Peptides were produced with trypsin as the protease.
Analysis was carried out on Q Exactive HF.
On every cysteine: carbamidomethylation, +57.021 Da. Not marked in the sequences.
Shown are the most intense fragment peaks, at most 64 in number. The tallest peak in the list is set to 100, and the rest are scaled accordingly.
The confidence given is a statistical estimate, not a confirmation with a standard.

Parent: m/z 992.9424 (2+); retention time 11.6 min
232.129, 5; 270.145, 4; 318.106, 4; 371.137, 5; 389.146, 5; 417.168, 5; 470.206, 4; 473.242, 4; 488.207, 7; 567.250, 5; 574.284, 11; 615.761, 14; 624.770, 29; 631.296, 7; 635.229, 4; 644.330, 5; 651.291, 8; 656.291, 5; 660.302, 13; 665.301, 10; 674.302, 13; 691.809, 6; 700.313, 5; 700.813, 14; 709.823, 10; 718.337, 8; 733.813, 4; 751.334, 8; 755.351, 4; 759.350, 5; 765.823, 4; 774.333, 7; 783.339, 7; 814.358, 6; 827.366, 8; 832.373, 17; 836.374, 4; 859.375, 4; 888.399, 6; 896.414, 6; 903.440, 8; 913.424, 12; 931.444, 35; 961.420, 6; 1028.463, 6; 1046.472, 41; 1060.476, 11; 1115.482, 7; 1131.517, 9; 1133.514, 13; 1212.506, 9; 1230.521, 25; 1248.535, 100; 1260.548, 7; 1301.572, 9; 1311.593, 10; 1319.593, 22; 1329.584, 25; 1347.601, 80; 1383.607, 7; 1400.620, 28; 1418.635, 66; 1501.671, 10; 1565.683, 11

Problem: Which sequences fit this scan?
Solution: SAEKGTGSNVDSDVAM[+15.9949]STVN (0.99)

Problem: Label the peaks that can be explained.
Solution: 1248.54 b13 | 1347.60 b14 | 1418.64 b15 | 1046.47 b11 | 931.44 b10 | 624.77 b13(2+) | 1400.62 b15-H2O | 1329.58 b14-H2O | 1230.52 b13-H2O | 832.37 b9 | 700.81 b15-H2O(2+) | 615.76 b13-H2O(2+) | 674.30 b14(2+) | 1133.51 b12 | 913.42 b10-H2O | 574.28 b6 | 1565.68 b16 | 709.82 b15(2+) | 665.30 b14-H2O(2+) | 1501.67 b16-CH4SO | 718.34 b8 | 774.33 b16-H2O(2+) | 631.30 b7 | 1115.48 b12-H2O | 783.34 b16(2+) | 1028.46 b11-H2O | 814.36 b9-H2O | 232.13 y2 | 567.25 y5 | 473.24 b5

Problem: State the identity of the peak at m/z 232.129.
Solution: For m/z 232.129, the assignment is y2: the last 2 residues (VN), charge 1+.

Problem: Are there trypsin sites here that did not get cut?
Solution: Number missed: 1, directly after K4.

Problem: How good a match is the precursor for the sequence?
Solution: Calculated m/z 992.9418 implies an error of +0.6 ppm.

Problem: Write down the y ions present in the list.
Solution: y2 and y5.